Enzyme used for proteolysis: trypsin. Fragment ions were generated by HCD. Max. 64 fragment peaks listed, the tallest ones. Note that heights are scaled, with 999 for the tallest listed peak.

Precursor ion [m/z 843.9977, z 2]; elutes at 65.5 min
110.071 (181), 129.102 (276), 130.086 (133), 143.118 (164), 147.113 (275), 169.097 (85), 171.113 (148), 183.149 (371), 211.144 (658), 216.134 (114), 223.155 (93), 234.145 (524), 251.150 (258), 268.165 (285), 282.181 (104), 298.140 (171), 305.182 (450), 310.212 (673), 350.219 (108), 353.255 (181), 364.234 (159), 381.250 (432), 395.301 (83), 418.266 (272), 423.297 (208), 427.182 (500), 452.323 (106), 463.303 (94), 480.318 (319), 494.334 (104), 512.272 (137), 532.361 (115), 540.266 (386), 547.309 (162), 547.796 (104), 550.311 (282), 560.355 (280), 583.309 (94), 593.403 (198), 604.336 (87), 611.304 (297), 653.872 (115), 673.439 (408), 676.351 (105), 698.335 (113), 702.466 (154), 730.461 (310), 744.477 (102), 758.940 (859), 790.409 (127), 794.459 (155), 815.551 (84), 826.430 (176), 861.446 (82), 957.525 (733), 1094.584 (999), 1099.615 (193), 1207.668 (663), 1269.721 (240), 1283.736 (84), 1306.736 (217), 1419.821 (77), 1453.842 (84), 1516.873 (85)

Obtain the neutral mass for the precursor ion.
Using (m/z − 1.00728) × 2, the mass is 1685.981 Da.

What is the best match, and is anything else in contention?
VAPLVLHLPAEEIASK
Probability correct: 99%

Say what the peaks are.
| m/z | ion |
|---|---|
| 110.071 | H immonium |
| 129.102 | y1-H2O |
| 130.086 | y1-NH3 |
| 143.118 | a2 |
| 147.113 | y1 |
| 169.097 | internal-AP |
| 171.113 | b2 |
| 183.149 | internal-PL-CO |
| 211.144 | internal-PL |
| 216.134 | y2-H2O |
| 223.155 | internal-LH-CO |
| 234.145 | y2 |
| 251.150 | internal-LH |
| 268.165 | b3 |
| 282.181 | internal-APL |
| 298.140 | internal-PAE |
| 305.182 | y3 |
| 310.212 | internal-PLV |
| 350.219 | internal-VLH |
| 353.255 | a4 |
| 364.234 | internal-LHL |
| 381.250 | b4 |
| 418.266 | y4 |
| 423.297 | internal-PLVL |
| 427.182 | internal-PAEE |
| 452.323 | a5 |
| 463.303 | internal-LVLH |
| 480.318 | b5 |
| 540.266 | internal-PAEEI |
| 547.309 | y5 |
| 547.796 | y10^2+ |
| 560.355 | internal-PLVLH |
| 593.403 | b6 |
| 604.336 | y11^2+ |
| 611.304 | internal-PAEEIA |
| 653.872 | y12^2+ |
| 673.439 | internal-PLVLHL |
| 676.351 | y6 |
| 702.466 | a7 |
| 730.461 | b7 |
| 758.940 | y14^2+ |
| 794.459 | y15^2+ |
| 826.430 | y8-H2O |
| 957.525 | y9 |
| 1094.584 | y10 |
| 1207.668 | y11 |
| 1269.721 | b12 |
| 1306.736 | y12 |
| 1419.821 | y13 |
| 1453.842 | b14 |
| 1516.873 | y14 |

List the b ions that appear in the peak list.
b2, b3, b4, b5, b6, b7, b12 and b14.

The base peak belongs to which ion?
m/z: 1094.584 | Ion: y10 | Description: the last 10 residues (HLPAEEIASK), charge 1+

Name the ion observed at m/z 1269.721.
m/z 1269.721 is assigned as b12, that is, the first 12 residues (VAPLVLHLPAEE), charge 1+.